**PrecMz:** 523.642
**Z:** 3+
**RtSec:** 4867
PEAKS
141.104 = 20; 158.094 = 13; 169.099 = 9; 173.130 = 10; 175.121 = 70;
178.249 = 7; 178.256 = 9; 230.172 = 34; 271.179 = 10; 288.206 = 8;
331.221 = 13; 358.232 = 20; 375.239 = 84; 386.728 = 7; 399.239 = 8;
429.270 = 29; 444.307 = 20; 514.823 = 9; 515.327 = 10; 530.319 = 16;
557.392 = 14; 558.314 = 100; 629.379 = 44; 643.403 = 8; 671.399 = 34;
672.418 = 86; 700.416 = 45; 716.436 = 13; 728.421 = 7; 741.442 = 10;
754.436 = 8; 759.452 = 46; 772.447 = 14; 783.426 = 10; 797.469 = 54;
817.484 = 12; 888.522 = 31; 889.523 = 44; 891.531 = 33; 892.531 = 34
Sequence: (tmt)-QAEITPAGGLNLR (confidence 99%)
PTMs: a TMT 6/10/11-plex tag on the N-terminus
Molecular formula: C65[13C]4H118N19[15N]O21
Monoisotopic mass: 1567.8885 Da
Share of listed intensity explained: 52%
Cleavages seen: 9 of 12
Organism: Desulfitobacterium hafniense
Neutral mass: 1567.904 Da
Residues the ladder does not order: G8-N11
Peak labels: 141.104 int PA-CO, 158.094 y1-NH3, 169.099 int PA, 175.121 y1, 230.172 cleaved tag, 271.179 y2-NH3, 288.206 y2, 358.232 b1, 399.239 y8(2+), 429.270 b2, 530.319 a3, 558.314 b3, 629.379 y6, 643.403 a4, 671.399 b4, 700.416 y7, 754.436 b5-H2O, 772.447 b5, 797.469 y8

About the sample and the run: Species: Desulfitobacterium hafniense DCB-2. Sample details: strain: DCB-2; material: cells; extract: OFF-Gel peptide fraction; fraction: 08. The protein sample was treated with trypsin for digestion. MS instrument: Orbitrap Fusion Lumos | fragmentation: HCD.